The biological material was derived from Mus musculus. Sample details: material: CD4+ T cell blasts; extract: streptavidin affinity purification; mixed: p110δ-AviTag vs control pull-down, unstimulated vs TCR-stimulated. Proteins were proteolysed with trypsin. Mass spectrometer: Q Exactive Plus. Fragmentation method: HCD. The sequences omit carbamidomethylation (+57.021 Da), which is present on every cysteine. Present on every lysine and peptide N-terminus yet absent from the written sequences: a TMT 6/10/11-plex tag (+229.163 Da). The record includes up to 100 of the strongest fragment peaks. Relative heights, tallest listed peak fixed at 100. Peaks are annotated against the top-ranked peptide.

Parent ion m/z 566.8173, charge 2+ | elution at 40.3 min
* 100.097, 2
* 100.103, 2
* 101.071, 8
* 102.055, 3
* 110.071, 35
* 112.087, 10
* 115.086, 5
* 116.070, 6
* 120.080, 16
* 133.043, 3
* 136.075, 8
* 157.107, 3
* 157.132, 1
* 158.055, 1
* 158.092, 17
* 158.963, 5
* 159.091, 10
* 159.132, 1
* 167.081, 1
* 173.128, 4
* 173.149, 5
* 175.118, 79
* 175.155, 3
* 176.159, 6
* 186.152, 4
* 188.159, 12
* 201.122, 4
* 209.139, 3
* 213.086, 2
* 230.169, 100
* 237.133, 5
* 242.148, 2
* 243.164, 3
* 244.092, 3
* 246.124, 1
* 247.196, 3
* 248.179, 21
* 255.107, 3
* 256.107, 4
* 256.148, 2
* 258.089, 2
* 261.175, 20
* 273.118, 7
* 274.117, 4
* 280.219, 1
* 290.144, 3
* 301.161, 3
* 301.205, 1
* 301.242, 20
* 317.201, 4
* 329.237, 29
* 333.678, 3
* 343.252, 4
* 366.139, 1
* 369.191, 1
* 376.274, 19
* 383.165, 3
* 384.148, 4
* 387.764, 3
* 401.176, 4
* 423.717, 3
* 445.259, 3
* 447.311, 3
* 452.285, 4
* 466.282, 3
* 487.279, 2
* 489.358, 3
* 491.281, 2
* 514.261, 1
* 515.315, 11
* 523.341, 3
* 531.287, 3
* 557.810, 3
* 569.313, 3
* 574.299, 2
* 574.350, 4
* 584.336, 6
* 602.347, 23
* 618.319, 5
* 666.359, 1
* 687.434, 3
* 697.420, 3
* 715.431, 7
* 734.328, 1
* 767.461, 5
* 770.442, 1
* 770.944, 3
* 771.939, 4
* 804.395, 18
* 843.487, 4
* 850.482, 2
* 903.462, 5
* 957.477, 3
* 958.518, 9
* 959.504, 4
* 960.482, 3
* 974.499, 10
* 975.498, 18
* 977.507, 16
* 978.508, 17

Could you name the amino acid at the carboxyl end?
Arginine, R.

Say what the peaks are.
175.118 -> y1 +R, 290.144 -> y2 +D, 531.287 -> y4 +LQ, 618.319 -> y5 +S, 804.395 -> y6 +W, 329.237 -> b1 +V, 515.315 -> b2 +W, 602.347 -> b3 +S, 715.431 -> b4 +L, 843.487 -> b5 +Q, 958.518 -> b6 +D, 157.107 -> y1-H2O, 158.092 -> y1-NH3, 273.118 -> y2-NH3, 401.176 -> y3-NH3, 514.261 -> y4-NH3, 584.336 -> b3-H2O, 697.420 -> b4-H2O, 301.242 -> a1, 574.350 -> a3, 687.434 -> a4, 557.810 -> precursor-H2O^2+, 101.071 -> immonium Q, 112.087 -> immonium R-NH3, 159.091 -> immonium W, 230.169 -> whole tag

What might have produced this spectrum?
#1 VWSLQDR - almost certain, 99%

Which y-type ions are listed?
y1, y2, y4, y5 and y6.

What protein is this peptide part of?
Transducin beta-like protein 3 (Tbl3, Q8C4J7), residues 179 to 185.

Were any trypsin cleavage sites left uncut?
None present.